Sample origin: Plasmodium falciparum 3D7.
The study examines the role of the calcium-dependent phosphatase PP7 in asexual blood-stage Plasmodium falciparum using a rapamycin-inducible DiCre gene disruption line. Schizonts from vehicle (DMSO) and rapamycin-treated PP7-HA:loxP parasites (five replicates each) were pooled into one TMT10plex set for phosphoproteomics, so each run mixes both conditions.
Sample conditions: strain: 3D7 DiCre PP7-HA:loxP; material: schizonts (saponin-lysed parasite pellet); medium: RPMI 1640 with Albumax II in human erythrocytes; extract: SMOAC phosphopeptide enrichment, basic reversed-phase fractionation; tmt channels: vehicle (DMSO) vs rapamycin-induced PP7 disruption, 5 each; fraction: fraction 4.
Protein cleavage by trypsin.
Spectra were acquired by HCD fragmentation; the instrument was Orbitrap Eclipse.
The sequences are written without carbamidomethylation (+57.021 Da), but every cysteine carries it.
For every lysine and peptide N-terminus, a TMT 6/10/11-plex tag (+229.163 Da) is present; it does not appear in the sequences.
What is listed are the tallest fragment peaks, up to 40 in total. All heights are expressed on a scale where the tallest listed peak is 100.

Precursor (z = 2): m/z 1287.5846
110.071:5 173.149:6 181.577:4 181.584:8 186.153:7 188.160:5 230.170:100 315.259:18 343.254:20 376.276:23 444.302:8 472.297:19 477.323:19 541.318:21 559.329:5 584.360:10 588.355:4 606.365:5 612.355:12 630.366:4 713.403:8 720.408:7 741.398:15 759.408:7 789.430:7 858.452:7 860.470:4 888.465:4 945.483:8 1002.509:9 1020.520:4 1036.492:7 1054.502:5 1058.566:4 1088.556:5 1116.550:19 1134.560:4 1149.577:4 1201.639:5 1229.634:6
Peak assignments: 230.170 [intact tag], 376.276 [y1], 541.318 [b3-H3PO4], 343.254 [b1], 477.323 [y2], 472.297 [b2], 1116.550 [b8-H3PO4], 315.259 [a1], 741.398 [b5-H3PO4], 612.355 [b4-H3PO4], 1002.509 [b7-H3PO4], 444.302 [a2], 1036.492 [y7-H3PO4], 720.408 [y4], 789.430 [y5-H3PO4], 1229.634 [b9-H3PO4], 606.365 [y3], 588.355 [y3-H2O], 888.465 [b6-H3PO4], 1149.577 [y8-H3PO4]
Candidate peptides:
1) LES[+79.9663]AEFNNIISCS[+79.9663]NETK (confidence 85%)
2) LES[+79.9663]AEFNNIIS[+79.9663]CSNETK (confidence 10%)
Calculated mass: 2573.1527 Da; Precursor error: +0.7 ppm; Intensity explained: 74%; Bonds covered: 6 of 16; Protein match: Uncharacterized protein (PF3D7_0529800, Q8I3H0); Protein's organism: Plasmodium falciparum; Precursor neutral mass: 2573.155 Da; Order taken from the database: S3-S13